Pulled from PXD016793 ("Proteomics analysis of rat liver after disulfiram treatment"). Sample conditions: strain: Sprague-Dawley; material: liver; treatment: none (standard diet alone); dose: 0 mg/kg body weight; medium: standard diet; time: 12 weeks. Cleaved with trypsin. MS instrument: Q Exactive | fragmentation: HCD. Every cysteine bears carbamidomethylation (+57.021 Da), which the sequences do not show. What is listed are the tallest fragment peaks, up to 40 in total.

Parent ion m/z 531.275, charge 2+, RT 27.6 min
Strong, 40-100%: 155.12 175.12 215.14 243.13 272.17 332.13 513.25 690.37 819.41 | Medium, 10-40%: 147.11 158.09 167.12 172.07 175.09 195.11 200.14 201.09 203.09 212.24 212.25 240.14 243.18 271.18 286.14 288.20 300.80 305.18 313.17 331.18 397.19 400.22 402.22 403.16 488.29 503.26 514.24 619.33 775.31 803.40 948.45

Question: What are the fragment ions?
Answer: 175.12 is y1 | 488.29 is y4 | 619.33 is y5 | 690.37 is y6 | 819.41 is y7 | 948.45 is y8 | 243.13 is b2 | 158.09 is y1-NH3 | 400.22 is y3-NH3 | 215.14 is a2 | 201.09 is EA internal | 203.09 is AM internal | 332.13 is EAM internal | 403.16 is EAMA internal

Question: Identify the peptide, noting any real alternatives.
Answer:
- LEEAMANKR - near certain

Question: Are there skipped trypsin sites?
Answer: The peptide has 1, after K8.

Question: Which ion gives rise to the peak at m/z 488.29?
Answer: The peak at m/z 488.29 belongs to y4, i.e. the last 4 residues (ANKR), charge 1+.